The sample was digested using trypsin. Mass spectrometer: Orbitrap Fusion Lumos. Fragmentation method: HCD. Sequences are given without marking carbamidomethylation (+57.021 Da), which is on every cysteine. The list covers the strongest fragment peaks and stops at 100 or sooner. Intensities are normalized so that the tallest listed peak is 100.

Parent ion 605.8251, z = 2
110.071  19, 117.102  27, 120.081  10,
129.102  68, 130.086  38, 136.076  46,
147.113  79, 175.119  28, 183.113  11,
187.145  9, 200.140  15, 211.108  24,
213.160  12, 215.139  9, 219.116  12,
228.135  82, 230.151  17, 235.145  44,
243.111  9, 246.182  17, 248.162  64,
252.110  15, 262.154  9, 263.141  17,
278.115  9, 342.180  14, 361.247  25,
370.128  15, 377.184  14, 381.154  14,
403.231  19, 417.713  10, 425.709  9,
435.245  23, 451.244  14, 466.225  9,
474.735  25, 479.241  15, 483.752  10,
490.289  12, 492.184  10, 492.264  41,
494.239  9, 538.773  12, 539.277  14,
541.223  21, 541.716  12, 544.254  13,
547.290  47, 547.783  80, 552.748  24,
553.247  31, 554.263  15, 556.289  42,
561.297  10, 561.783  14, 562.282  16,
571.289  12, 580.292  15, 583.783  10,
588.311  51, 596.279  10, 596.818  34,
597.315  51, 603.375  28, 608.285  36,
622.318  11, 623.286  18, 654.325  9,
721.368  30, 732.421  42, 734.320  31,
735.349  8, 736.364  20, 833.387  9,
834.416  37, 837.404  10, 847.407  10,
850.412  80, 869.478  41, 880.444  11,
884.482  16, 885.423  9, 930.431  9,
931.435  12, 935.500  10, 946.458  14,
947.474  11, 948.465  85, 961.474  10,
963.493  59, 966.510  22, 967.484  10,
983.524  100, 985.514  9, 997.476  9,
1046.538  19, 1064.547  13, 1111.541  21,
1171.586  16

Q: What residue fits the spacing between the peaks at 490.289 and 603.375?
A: Peak-to-peak difference 113.086; matches leucine or isoleucine (L/I), residue mass 113.084.

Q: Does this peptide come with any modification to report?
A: Nope.

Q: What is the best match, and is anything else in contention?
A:
1. VQNHEIELTK [99%]

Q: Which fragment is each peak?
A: y1 (147.113); y2 (248.162); y3 (361.247); y4 (490.289); y5 (603.375); y6 (732.421); y7 (869.478); y7++ (435.245); y8 (983.524); y8++ (492.264); y9++ (556.289); b2 (228.135); b3 (342.180); b4 (479.241); b5 (608.285); b6 (721.368); b7 (850.412); b7++ (425.709); b8 (963.493); b9 (1064.547); y1-H2O (129.102); y1-NH3 (130.086); y2-H2O (230.151); y8-NH3 (966.510); y8-NH3++ (483.752); y9-H2O++ (547.290); y9-NH3++ (547.783); b2-NH3 (211.108); b7-NH3 (833.387); b8-NH3 (946.458); b9-H2O (1046.538); a2 (200.140); a4 (451.244); a8 (935.500); p-H2O++ (596.818); p-NH3++ (597.315); LT-CO internal (187.145); LT internal (215.139); QN internal (243.111); NH internal (252.110); NHE internal (381.154); NHEI internal (494.239); imm(H) (110.071)

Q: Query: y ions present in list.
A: y1, y2, y3, y4, y5, y6, y7, y8 and y9.

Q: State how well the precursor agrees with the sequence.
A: Compared with the calculated m/z (605.8250), the error amounts to +0.2 ppm.